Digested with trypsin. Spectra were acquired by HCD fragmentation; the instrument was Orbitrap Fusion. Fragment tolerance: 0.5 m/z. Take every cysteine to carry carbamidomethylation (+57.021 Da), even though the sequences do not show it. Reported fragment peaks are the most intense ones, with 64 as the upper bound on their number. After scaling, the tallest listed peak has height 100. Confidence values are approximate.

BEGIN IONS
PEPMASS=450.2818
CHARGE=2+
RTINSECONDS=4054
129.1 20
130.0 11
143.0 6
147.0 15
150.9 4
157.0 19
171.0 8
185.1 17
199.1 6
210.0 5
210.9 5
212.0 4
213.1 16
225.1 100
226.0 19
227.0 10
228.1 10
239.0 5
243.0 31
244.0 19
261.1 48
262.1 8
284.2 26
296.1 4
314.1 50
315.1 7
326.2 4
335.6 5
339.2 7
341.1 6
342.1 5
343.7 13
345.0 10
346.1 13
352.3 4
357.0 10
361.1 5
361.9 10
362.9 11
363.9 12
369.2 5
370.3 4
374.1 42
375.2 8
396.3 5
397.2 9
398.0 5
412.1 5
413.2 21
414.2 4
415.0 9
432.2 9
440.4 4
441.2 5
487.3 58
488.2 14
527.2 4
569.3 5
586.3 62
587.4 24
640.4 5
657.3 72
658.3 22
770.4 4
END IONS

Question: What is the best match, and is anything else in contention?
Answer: (+42.01)-SLAVLLNK (confidence 0.99)

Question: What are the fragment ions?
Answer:
ion	m/z
y1	147.0
y2	261.1
y3	374.1
y4	487.3
y5	586.3
y6	657.3
y7	770.4
b2	243.0
b3	314.1
b4	413.2
y1-H2O	129.1
y5-NH3	569.3
y6-NH3	640.4
b2-H2O	225.1
b3-H2O	296.1
prec-H2O^2+	441.2
y3 isotope	375.2
b4 isotope	414.2
y4 isotope	488.2
y5 isotope	587.4
y6 isotope	658.3

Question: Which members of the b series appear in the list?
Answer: b2, b3 and b4.

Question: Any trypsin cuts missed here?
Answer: None were missed.

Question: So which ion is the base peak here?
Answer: The m/z 225.1 peak is b2-H2O, meaning the first 2 residues (SL), charge 1+ after loss of water.

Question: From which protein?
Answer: Chromatin-remodeling ATPase INO80 (INO80, P53115), residues 2 to 9.